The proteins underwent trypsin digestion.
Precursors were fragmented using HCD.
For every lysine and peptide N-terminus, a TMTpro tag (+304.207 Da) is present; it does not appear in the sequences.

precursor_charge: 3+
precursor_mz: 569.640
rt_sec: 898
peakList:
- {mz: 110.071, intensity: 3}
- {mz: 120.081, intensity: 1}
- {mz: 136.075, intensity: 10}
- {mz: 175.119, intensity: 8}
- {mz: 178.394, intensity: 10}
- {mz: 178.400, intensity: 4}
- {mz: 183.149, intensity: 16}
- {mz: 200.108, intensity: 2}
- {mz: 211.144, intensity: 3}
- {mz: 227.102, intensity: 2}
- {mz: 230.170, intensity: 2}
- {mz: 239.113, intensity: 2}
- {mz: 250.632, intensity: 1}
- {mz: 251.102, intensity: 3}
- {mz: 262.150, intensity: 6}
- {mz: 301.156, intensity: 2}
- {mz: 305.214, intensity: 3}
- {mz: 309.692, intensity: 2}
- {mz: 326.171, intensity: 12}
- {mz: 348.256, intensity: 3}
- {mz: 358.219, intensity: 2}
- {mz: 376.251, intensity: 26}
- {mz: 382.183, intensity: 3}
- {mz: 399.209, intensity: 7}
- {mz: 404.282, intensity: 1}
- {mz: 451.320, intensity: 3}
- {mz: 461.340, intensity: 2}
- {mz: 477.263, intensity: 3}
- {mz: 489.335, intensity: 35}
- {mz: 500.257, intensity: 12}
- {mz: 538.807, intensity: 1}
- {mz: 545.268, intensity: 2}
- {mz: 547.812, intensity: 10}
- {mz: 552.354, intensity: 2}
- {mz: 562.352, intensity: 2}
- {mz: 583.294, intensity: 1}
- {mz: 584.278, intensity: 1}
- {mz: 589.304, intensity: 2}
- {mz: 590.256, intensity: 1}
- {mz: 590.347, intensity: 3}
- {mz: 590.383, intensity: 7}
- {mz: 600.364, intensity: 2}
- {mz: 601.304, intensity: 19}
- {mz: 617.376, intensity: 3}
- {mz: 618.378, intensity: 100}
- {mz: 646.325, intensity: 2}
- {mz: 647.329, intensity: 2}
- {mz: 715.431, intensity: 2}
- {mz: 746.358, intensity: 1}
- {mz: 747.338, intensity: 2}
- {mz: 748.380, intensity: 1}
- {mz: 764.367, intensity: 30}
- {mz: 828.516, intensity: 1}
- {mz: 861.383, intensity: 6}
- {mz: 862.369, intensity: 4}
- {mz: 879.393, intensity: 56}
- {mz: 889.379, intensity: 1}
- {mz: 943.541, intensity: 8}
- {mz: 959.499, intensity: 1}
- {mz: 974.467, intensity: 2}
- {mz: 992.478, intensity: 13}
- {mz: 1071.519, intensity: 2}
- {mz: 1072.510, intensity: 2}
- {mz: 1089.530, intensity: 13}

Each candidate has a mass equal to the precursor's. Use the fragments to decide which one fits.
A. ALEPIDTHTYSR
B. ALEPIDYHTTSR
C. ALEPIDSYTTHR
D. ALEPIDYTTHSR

ALEPIDYTTHSR (D).

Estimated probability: 0.99
Fragment matches: 618.378 = b3 | 879.393 = y7 | 489.335 = b2 | 764.367 = y6 | 376.251 = b1 | 601.304 = y5 | 183.149 = int(PI-CO) | 992.478 = y8 | 1089.530 = y9 | 500.257 = y4 | 326.171 = int(PID) | 136.075 = imm(Y) | 175.119 = y1 | 943.541 = b6 | 399.209 = y3 | 590.383 = a3 | 262.150 = y2 | 861.383 = y7-H2O | 862.369 = y7-NH3 | 382.183 = y3-NH3 | 305.214 = tag ion | 348.256 = a1 | 110.071 = imm(H) | 211.144 = int(PI) | 461.340 = a2 | 545.268 = y9²⁺ | 301.156 = y5²⁺ | 1072.510 = y9-NH3 | 1071.519 = y9-H2O | 747.338 = y6-NH3 | 200.108 = y3²⁺ | 227.102 = int(EP) | 600.364 = b3-H2O | 715.431 = b4 | 974.467 = y8-H2O | 239.113 = int(TH) | 584.278 = y5-NH3 | 828.516 = b5 | 746.358 = y6-H2O | 583.294 = y5-H2O | 250.632 = y4²⁺